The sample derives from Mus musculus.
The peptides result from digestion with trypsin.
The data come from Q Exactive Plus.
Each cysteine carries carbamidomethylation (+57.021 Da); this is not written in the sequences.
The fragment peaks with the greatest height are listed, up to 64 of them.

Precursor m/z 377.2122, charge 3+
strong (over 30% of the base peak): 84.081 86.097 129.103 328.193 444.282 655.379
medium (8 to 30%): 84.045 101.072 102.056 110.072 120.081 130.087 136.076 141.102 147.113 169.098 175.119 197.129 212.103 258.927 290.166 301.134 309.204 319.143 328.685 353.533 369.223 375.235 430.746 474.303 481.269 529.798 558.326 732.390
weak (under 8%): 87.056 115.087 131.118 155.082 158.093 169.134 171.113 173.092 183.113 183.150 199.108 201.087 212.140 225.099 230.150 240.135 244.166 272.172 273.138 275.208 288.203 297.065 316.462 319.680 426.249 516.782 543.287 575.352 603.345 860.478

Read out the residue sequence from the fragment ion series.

Charge 3+ and m/z 377.2122 put the neutral mass of the precursor at 1128.615 Da.

y ladder (C-terminus first), start = water + proton (19.018):
y1 175.119: +156.101 = R
y2 288.203: +113.084 = L/I
y3 375.235: +87.032 = S
y4 474.303: +99.068 = V
y5 603.345: +129.042 = E
y6 732.390: +129.045 = E
y7 860.478: +128.088 = K
End of the y ladder to MH+: 269.14 = a gap, not read here

What the steps support is [gap 269.14]KEEVSLR; they leave the rest open. I and L are not distinguished.

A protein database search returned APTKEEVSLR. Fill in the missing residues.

The gap of 269.14 is APT, calculated 269.138.
The peptide's calculated mass is 1128.614 Da.

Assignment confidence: 99%
Peaks accounted for: immonium L/I = 86.097, immonium K-NH3 = 84.081, y(3)+ = 375.235, y(9)+++ = 353.533, y(6)+ = 732.390, y(1)+ = 175.119, immonium E-H2O = 84.045, a(2)+ = 141.102, y(8)++ = 481.269, y(7)++ = 430.746, b(2)+ = 169.098, immonium E = 102.056, y(4)+ = 474.303, y(9)++ = 529.798, y(5)+ = 603.345, y(2)+ = 288.203, y(7)+ = 860.478, y(1)-NH3+ = 158.093